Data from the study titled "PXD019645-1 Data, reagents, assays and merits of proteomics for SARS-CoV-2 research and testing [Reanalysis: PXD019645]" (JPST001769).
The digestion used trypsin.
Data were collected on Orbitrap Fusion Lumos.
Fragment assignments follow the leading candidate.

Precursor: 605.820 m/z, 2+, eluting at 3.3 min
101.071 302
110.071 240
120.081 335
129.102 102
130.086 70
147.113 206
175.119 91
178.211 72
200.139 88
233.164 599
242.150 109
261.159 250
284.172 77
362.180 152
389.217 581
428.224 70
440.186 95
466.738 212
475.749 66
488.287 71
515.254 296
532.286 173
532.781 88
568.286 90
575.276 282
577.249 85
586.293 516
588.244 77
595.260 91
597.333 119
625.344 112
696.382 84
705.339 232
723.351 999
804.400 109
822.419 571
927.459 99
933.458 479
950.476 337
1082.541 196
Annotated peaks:
y7: 723.351
a2: 233.164
b3: 389.217
y8: 822.419
y6: 586.293
y9-NH3: 933.458
y9: 950.476
Imm-F: 120.081
Imm-Q: 101.071
y5: 515.254
b2: 261.159
Imm-H: 110.071
y7-H2O: 705.339
y9-H2O(2+): 466.738
y1: 147.113
y10(2+): 532.286
y7(2+): 362.180
b5: 625.344
internal-LQ: 242.150
y1-H2O: 129.102
b9: 927.459
y6-H2O: 568.286
b6: 696.382
y2: 284.172
b4: 488.287
y4: 428.224
y1-NH3: 130.086
First choice: FLQVHASSGHK
Probability: 99%
Modifications: none
Bonds covered: 9 of 10
Observed mass: 1209.625 Da
Residues whose order the peaks leave open: S8-G9